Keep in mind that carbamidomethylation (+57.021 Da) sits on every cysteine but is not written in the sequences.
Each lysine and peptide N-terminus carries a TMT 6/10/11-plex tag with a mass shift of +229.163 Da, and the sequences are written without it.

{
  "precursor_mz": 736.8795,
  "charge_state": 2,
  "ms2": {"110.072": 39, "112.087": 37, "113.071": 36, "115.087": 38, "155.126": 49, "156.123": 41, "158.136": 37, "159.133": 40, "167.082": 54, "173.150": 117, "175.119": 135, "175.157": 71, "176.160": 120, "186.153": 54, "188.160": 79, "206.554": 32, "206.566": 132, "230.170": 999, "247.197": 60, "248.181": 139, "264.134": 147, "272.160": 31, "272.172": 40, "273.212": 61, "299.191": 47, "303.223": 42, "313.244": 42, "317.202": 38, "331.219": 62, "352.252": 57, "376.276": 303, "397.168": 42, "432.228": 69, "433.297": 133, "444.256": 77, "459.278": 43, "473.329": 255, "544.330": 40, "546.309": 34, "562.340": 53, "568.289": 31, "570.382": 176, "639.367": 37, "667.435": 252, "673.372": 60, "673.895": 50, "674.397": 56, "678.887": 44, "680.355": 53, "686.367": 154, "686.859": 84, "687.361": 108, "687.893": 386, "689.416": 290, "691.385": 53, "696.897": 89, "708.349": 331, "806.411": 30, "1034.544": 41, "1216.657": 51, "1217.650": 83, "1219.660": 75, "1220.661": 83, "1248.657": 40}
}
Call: none found

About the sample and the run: Sample: Homo sapiens. Experimental condition: strain: MCF-7; material: cells; mixed conditions: estrogen; estrogen plus rapamycin. The instrument was Q Exactive.